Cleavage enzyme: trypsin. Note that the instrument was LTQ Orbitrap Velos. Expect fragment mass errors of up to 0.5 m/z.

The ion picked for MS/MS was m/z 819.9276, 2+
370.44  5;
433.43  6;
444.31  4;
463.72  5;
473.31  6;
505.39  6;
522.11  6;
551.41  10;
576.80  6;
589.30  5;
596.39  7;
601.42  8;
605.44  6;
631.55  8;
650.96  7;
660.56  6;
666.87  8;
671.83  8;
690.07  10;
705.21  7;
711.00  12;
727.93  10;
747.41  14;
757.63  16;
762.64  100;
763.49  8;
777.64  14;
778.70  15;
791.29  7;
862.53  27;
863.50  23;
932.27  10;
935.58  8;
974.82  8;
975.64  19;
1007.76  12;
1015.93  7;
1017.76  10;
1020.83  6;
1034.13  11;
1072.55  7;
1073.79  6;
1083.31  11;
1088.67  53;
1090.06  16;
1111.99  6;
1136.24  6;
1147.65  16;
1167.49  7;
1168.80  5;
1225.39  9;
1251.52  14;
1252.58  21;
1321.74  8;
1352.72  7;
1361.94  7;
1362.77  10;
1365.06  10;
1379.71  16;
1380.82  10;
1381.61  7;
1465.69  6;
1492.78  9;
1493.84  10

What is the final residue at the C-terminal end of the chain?
K, that is, lysine.

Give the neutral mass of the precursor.
1637.841 Da = 2 × (m/z − 1.00728).

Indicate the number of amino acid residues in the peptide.
13 amino acid residues.

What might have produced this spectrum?
#1 DRAEFQDLLYQIK, 99%

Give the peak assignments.
y3-H2O 370.44, a4 444.31, y4 551.41, b5-H2O 601.42, b6 747.41, y12++ 762.64, y6 777.64, b7 862.53, b8 975.64, b9 1088.67, b11-NH3 1362.77, b11 1379.71, b11 13C 1380.82, b12 1492.78, b12 13C 1493.84

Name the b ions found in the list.
b6, b7, b8, b9, b11 and b12.

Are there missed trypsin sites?
1, on the C-terminal side of R2.

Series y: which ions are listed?
y4, y6 and y12.

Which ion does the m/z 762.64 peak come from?
mz=762.64; ion=y12++; description=the last 12 residues (RAEFQDLLYQIK), charge 2+